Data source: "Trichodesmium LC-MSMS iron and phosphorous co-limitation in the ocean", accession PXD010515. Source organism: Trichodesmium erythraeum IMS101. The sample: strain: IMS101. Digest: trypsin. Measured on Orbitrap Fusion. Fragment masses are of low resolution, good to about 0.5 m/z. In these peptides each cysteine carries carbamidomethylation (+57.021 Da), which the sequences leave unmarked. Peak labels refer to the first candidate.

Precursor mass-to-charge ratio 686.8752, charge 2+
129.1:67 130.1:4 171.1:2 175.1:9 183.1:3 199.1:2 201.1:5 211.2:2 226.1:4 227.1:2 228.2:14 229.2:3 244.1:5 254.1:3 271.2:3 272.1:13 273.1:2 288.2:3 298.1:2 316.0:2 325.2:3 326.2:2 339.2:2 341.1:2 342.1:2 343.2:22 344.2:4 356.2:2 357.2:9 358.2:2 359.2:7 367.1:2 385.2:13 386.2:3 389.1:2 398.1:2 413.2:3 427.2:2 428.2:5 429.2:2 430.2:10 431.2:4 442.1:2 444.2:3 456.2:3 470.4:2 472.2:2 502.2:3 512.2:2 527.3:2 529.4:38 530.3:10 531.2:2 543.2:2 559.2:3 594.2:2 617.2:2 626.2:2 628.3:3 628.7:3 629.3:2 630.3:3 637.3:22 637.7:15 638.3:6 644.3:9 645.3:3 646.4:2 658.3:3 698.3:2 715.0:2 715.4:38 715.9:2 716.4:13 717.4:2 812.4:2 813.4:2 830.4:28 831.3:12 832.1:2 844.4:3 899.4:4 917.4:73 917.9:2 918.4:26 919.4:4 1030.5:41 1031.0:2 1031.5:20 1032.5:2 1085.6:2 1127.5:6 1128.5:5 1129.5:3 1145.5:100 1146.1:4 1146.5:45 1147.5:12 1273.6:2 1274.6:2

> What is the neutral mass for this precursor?
The m/z less the proton mass (1.00728), all multiplied by 2, is 1371.736 Da.

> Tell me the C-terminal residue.
R = arginine.

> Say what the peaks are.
{"y1+": 175.1, "b2+": 228.2, "y2-NH3+": 271.2, "y2+": 288.2, "b3-H2O+": 325.2, "y3-NH3+": 342.1, "b3+": 343.2, "y3+": 359.2, "y4-NH3+": 413.2, "a4+": 428.2, "y4+": 430.2, "y4+ isotope": 431.2, "b4+": 456.2, "y5+": 529.4, "y5+ isotope": 530.3, "y12++": 637.3, "y6+": 644.3, "y6+ isotope": 645.3, "b6+": 658.3, "y7+": 715.4, "y8-NH3+": 813.4, "y8+": 830.4, "y8+ isotope": 831.3, "b8+": 844.4, "y9-H2O+": 899.4, "y9+": 917.4, "y10+": 1030.5, "y11-H2O+": 1127.5, "y11+": 1145.5, "y12+": 1273.6, "y12+ isotope": 1274.6}

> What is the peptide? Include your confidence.
VKDLSDADVAAIR
How sure: 0.99
Alternatives: -

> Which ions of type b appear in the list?
b2, b3, b4, b6 and b8.

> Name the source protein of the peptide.
Small ribosomal subunit protein uS13 (rpsM, Q110C9), residues 45 to 57.

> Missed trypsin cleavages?
Yes, 1; the enzyme did not cut after K2.